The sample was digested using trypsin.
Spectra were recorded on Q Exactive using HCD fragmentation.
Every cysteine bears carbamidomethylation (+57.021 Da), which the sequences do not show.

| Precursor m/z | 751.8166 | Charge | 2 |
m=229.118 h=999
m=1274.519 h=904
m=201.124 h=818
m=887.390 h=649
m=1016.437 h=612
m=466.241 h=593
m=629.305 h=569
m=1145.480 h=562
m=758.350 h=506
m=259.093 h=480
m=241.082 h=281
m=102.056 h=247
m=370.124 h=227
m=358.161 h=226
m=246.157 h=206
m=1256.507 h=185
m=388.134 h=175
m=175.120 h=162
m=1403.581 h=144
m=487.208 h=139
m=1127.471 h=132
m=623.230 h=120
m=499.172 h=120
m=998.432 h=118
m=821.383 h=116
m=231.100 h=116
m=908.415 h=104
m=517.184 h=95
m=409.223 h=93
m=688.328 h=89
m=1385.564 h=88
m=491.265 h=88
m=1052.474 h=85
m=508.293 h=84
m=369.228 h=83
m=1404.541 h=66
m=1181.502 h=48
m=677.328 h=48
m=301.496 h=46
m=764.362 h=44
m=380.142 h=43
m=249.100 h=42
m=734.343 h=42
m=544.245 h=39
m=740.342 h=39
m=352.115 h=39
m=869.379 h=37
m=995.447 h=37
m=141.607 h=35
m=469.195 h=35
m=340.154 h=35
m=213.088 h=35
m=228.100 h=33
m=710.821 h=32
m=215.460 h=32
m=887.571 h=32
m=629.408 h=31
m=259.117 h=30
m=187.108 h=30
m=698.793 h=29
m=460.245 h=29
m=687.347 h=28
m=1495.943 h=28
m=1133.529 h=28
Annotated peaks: 175.120 -> y1+; 246.157 -> y2+; 409.223 -> y3+; 466.241 -> y4+; 629.305 -> y5+; 758.350 -> y6+; 887.390 -> y7+; 1016.437 -> y8+; 1145.480 -> y9+; 1274.519 -> y10+; 1403.581 -> y11+; 229.118 -> b2+; 358.161 -> b3+; 487.208 -> b4+; 740.342 -> y6-H2O+; 869.379 -> y7-H2O+; 998.432 -> y8-H2O+; 1127.471 -> y9-H2O+; 1256.507 -> y10-H2O+; 1385.564 -> y11-H2O+; 340.154 -> b3-H2O+; 469.195 -> b4-H2O+; 201.124 -> a2+; 231.100 -> int EE-CO; 241.082 -> int EE-H2O; 259.093 -> int EE; 370.124 -> int EEE-H2O; 388.134 -> int EEE; 102.056 -> immonium E
Ranked matches:
- VEEEEEEYGYAR	very strong, 99%
Mass error: -1.5 ppm; Taxon: Gallus gallus; Measured neutral mass: 1501.619 Da; Order taken from the database: none
Looks chimeric with: ASSIEEAM[Oxidation]PAAEGSSGSGEGTTGR (3+), giving 677.328 -> y7+; 821.383 -> y9+; 908.415 -> y10+; 995.447 -> y11+; 1181.502 -> y13+